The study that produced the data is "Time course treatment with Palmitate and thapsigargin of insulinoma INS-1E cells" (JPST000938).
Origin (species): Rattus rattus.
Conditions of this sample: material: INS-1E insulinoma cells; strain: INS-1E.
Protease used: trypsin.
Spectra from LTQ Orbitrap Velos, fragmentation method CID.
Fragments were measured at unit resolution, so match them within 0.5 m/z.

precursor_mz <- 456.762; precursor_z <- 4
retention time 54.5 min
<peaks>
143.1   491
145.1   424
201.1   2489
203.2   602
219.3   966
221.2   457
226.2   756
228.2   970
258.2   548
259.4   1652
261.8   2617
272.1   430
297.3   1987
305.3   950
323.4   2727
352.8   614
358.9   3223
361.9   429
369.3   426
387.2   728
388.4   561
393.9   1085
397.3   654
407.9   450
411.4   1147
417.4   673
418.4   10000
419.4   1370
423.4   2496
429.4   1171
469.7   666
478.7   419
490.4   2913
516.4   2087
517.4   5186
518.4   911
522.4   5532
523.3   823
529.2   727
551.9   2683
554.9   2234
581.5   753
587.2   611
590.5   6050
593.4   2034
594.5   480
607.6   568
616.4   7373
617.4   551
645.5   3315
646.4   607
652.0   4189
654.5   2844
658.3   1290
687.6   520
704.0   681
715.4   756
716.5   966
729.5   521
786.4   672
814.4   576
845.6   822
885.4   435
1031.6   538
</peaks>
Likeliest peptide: [+304.2054]-IVQAEGEAEAAK[+304.2054] [0.99]
Modifications: an iTRAQ 8-plex tag on the N-terminus and an iTRAQ 8-plex tag on K12
Formula: C65[13C]14H134N20[15N]2O26
Calculated mass: 1823.0250 Da
Share of listed intensity explained: 77%
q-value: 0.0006
Precursor neutral mass: 1823.019 Da
Residues the ladder does not order: G6-E7
Peak identities:
  226.2 y1^2
  259.4 b2^2
  261.8 y2^2
  297.3 y3^2
  323.4 b3^2
  358.9 b4^2
  397.3 y5^2
  418.4 b1
  419.4 b1+i
  423.4 b5^2
  490.4 y7^2
  516.4 b7^2
  517.4 b2
  518.4 b2+i
  522.4 y2
  523.3 y2+i
  551.9 b8^2
  554.9 y8^2
  590.5 y9^2
  593.4 y3
  594.5 y3+i
  616.4 b9^2
  645.5 b3
  646.4 b3+i
  652.0 b10^2
  654.5 y10^2
  687.6 b11^2
  704.0 y11^2
  716.5 b4
  845.6 b5
  1031.6 b7